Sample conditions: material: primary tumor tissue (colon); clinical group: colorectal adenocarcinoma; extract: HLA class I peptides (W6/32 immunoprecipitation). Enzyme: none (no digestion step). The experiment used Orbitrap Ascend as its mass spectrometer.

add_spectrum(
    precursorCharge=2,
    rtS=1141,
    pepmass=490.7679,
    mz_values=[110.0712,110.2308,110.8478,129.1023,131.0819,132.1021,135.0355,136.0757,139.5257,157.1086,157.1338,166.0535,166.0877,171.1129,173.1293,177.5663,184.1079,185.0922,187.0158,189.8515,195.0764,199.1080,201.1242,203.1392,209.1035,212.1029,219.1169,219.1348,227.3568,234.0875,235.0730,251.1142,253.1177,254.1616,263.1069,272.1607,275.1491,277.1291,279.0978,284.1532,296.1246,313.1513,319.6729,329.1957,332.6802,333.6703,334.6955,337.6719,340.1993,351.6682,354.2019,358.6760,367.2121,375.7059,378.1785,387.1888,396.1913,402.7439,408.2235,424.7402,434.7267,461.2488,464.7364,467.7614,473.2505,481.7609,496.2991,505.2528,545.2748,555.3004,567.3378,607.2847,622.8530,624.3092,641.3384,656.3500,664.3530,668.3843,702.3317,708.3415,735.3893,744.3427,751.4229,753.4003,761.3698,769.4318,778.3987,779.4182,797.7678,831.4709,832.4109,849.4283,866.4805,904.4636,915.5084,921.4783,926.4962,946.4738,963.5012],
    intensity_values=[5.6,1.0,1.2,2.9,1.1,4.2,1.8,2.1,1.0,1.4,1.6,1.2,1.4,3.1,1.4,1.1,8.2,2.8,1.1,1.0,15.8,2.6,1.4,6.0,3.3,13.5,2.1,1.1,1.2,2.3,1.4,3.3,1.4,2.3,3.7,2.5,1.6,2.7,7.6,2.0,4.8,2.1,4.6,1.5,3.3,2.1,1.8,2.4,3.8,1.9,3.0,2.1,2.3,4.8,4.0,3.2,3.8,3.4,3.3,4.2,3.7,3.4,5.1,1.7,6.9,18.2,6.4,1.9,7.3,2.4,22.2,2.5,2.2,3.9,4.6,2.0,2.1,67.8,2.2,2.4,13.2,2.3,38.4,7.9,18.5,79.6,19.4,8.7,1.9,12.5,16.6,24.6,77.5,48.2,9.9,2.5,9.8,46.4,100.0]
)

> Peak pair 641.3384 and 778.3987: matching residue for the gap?
A difference of 137.0603 is observed; it matches histidine (H), residue mass 137.0589.

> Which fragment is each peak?
y_1 (132.10); y_2 (203.14); y_3 (340.20); y_4 (496.30); y_5 (567.34); y_6 (668.38); y_6^2 (334.70); y_7 (769.43); y_8 (866.48); b_2 (212.10); b_3 (313.15); b_6 (641.34); b_7 (778.40); b_8 (849.43); y_7-H2O (751.42); y_8-H2O^2 (424.74); b_2-NH3 (195.08); b_3-NH3 (296.12); b_4-H2O (396.19); b_6-NH3 (624.31); b_7-NH3 (761.37); b_8-NH3 (832.41); a_2 (184.11); p-H2O^2 (481.76); int(PT-CO) (171.11); int(PT) (199.11); int(HA) (209.10); int(TAR) (329.20); int(PTTARH) (664.35); Imm-H (110.07)

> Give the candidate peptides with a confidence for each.
NPTTARHAL
Assignment confidence: 99%

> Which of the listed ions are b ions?
b2, b3, b6, b7 and b8.

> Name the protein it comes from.
UDP-N-acetylhexosamine pyrophosphorylase (UAP1, Q16222), residues 417 to 425.

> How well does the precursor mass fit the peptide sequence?
A theoretical m/z of 490.7672 puts the error at +1.3 ppm.